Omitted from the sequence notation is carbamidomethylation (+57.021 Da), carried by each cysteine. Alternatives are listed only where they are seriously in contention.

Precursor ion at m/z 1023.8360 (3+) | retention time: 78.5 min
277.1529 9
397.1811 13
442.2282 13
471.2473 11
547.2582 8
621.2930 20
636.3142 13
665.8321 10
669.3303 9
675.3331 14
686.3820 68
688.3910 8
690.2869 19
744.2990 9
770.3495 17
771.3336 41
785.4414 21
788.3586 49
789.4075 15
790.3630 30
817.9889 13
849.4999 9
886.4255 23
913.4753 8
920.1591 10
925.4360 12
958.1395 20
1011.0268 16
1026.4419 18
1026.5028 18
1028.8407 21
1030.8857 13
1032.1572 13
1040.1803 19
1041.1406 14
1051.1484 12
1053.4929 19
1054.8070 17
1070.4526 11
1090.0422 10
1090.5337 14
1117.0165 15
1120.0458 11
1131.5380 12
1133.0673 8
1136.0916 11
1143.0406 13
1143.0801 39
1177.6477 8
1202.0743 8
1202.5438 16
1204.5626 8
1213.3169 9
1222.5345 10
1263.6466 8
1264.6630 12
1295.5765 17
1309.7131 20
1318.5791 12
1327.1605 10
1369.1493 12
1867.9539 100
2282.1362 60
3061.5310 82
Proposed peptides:
  NTNDMLVPMSVPVTSGYSDIYVPSINAGK (low)
Assignments:
277.1529 9 n/a
397.1811 13 n/a
442.2282 13 int(PVTSG)
471.2473 11 n/a
547.2582 8 n/a
621.2930 20 n/a
636.3142 13 n/a
665.8321 10 n/a
669.3303 9 n/a
675.3331 14 n/a
686.3820 68 y7+
688.3910 8 n/a
690.2869 19 n/a
744.2990 9 n/a
770.3495 17 b7-H2O+
771.3336 41 b7-NH3+
785.4414 21 y8+
788.3586 49 b7+
789.4075 15 n/a
790.3630 30 n/a
817.9889 13 n/a
849.4999 9 n/a
886.4255 23 n/a
913.4753 8 n/a
920.1591 10 n/a
925.4360 12 n/a
958.1395 20 n/a
1011.0268 16 n/a
1026.4419 18 n/a
1026.5028 18 n/a
1028.8407 21 n/a
1030.8857 13 n/a
1032.1572 13 n/a
1040.1803 19 n/a
1041.1406 14 n/a
1051.1484 12 n/a
1053.4929 19 n/a
1054.8070 17 n/a
1070.4526 11 n/a
1090.0422 10 n/a
1090.5337 14 n/a
1117.0165 15 n/a
1120.0458 11 n/a
1131.5380 12 n/a
1133.0673 8 y22-NH3++
1136.0916 11 n/a
1143.0406 13 n/a
1143.0801 39 n/a
1177.6477 8 n/a
1202.0743 8 n/a
1202.5438 16 b11+
1204.5626 8 n/a
1213.3169 9 n/a
1222.5345 10 n/a
1263.6466 8 y12+
1264.6630 12 n/a
1295.5765 17 n/a
1309.7131 20 n/a
1318.5791 12 n/a
1327.1605 10 n/a
1369.1493 12 n/a
1867.9539 100 y18+
2282.1362 60 y22+
3061.5310 82 n/a

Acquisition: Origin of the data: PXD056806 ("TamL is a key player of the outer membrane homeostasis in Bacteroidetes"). Sample from Flavobacterium johnsoniae. Sample details: medium: CYE medium. enzyme=trypsin. Spectrometer: timsTOF Pro.